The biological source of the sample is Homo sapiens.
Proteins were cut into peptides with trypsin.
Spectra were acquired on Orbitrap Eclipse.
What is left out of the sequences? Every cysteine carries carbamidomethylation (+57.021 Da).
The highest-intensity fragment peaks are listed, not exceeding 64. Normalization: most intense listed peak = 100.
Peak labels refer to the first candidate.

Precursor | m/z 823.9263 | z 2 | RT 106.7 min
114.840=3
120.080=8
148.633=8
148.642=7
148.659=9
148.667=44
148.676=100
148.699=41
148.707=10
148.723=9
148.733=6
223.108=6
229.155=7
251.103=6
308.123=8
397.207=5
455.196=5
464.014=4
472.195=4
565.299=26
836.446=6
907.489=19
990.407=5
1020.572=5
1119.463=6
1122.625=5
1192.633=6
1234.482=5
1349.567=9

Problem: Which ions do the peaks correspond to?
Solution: y3 +YSK at 397.207, y5 +PA at 565.299, y8 +SAI at 836.446, y9 +A at 907.489, y10 +I at 1020.572, b2 +SY at 251.103, b3 +G at 308.123, b4 +F at 455.196, a2 at 223.108, immonium F at 120.080

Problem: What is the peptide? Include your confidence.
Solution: SYGFATIASAIPAYSK [secure]

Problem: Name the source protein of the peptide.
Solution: Serine palmitoyltransferase 1 (SPTLC1, O15269), residues 165 to 180.

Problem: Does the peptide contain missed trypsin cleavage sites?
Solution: Missed sites: 0.

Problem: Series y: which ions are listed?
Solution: y3, y5, y8, y9 and y10.

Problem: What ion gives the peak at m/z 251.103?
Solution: m/z 251.103, ion b2, the first 2 residues (SY), charge 1+.